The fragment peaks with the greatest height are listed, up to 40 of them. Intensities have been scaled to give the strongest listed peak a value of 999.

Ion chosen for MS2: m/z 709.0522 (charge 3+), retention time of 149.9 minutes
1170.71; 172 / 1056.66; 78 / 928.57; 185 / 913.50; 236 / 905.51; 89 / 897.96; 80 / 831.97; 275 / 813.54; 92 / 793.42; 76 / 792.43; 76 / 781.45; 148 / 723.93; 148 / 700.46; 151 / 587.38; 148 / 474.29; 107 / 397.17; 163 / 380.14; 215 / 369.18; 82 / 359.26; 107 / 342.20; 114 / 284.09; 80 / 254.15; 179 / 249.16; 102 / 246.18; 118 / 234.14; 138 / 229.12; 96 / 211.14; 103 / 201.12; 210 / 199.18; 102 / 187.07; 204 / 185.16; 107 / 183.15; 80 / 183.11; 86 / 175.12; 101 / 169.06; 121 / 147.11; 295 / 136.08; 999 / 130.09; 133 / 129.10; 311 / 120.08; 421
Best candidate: EGIYTDYINKDLLLDIVK
Certainty: 99%
Calculated mass: 2124.1354 Da
Precursor mass error: -0.3 ppm
Matched intensity: 69%
Precursor neutral mass: 2124.135 Da
Explained peaks:
147.11: y1
246.18: y2
359.26: y3
474.29: y4
587.38: y5
700.46: y6
813.54: y7
928.57: y8
1056.66: y9
1170.71: y10
723.93: y12²⁺
781.45: y13²⁺
831.97: y14²⁺
913.50: y15²⁺
187.07: b2
129.10: y1-H2O
130.09: y1-NH3
169.06: b2-H2O
201.12: internal-DL-CO
229.12: internal-DL
342.20: internal-DLL
380.14: internal-YTD
136.08: Y immonium

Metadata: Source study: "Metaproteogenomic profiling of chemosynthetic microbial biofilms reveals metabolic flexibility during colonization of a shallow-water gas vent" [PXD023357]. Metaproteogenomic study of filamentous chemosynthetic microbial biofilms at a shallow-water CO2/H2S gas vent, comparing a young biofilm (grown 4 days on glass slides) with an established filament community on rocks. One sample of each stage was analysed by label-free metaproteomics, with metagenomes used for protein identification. Sample conditions: organism: microbial mat metagenome (Epsilon- and Gammaproteobacteria); material: filamentous microbial biofilm; setting: shallow-water marine gas vent, about 3 m depth; extract: total protein, Laemmli buffer and urea, in-gel trypsin digest; method: label-free nanoLC-MS/MS, C18, Q Exactive HF, data-dependent acquisition. The sample was digested using trypsin.